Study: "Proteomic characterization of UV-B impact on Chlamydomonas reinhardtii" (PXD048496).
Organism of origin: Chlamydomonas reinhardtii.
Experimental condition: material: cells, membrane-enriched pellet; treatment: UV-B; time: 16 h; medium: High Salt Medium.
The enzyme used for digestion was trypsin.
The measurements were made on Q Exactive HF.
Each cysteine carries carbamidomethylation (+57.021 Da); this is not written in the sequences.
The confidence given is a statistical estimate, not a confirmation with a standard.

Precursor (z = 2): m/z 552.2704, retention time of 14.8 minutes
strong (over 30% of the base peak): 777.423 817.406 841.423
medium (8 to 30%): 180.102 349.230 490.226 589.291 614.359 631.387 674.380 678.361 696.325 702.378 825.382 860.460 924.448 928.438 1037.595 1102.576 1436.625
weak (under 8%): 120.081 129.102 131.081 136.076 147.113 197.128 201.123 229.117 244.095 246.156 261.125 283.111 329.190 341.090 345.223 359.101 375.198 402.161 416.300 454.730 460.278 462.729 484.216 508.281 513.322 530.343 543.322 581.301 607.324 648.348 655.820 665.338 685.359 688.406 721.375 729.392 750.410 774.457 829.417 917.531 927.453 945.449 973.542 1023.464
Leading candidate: SAQDIVDEAR 99%
Chemical formula: C44H74N14O19; Precursor mass error: +0.7 ppm; Source protein: GYF domain-containing protein (CHLRE_09g396326v5, A0A2K3DEK7); Protein positions: 790-799; Organism: Chlamydomonas reinhardtii; Observed mass: 1102.526 Da; Residues whose order the peaks leave open: S1-Q3, A9-R10
Assignments:
m/z 131.081: a_2
m/z 246.156: y_2
m/z 375.198: y_3
m/z 402.161: b_4
m/z 490.226: y_4
m/z 589.291: y_5
m/z 702.378: y_6
m/z 817.406: y_7
m/z 927.453: y_8-H2O
m/z 928.438: y_8-NH3